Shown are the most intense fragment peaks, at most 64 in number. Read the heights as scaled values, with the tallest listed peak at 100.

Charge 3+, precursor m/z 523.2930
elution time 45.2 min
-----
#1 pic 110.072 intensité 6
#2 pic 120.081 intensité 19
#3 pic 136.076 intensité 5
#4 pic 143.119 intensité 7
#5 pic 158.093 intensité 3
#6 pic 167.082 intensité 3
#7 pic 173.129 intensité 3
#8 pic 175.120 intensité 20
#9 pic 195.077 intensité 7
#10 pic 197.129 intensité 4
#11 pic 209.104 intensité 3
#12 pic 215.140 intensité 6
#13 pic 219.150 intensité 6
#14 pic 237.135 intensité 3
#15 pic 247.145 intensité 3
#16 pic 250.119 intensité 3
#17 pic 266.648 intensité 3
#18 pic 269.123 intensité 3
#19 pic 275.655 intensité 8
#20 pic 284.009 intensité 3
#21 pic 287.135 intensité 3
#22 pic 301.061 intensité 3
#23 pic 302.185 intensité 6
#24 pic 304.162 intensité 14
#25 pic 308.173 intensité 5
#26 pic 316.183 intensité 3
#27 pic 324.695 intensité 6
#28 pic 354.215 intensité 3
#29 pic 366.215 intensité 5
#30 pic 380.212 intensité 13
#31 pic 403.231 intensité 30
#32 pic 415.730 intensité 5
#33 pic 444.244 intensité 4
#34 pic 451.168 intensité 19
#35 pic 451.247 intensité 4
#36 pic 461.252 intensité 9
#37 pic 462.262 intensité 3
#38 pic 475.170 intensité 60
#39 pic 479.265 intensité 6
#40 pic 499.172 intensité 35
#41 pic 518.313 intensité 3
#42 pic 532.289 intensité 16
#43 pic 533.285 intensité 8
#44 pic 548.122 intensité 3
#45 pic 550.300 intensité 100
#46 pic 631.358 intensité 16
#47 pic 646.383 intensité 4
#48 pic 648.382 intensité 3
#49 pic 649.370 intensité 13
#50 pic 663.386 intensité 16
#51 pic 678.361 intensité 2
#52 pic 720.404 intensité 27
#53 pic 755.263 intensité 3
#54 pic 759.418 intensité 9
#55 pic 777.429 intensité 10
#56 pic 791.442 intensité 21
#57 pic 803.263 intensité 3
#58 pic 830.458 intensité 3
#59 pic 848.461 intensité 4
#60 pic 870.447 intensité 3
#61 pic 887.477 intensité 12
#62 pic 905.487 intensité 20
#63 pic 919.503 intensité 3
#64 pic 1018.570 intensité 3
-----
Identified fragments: 175.12: y1; 304.16: y2; 403.23: y3; 663.39: y5; 720.40: y6; 791.44: y7; 919.50: y8; 479.27: b4; 550.30: b5; 275.66: b5^2+; 649.37: b6; 777.43: b7; 848.46: b8; 905.49: b9; 1018.57: b10; 158.09: y1-NH3; 287.14: y2-NH3; 451.25: y8-H2O^2+; 461.25: b4-H2O; 532.29: b5-H2O; 266.65: b5-H2O^2+; 631.36: b6-H2O; 316.18: b6-H2O^2+; 759.42: b7-H2O; 380.21: b7-H2O^2+; 830.46: b8-H2O; 415.73: b8-H2O^2+; 887.48: b9-H2O; 444.24: b9-H2O^2+; 215.14: a2; 209.10: internal HA; 219.15: internal FV-CO; 237.14: internal VH; 247.15: internal FV; 308.17: internal VHA; 110.07: immonium H; 120.08: immonium F
Candidates, best first:
* (ac)-SIVHAVQAGIFVER: 0.99
Modified residues: acetylation on the N-terminus; Chemical formula: C71H114N20O20; Explained intensity: 68%; Order taken from the database: S1-H4

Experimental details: Sample from Homo sapiens. Proteins were digested with trypsin. Acquired with HCD fragmentation.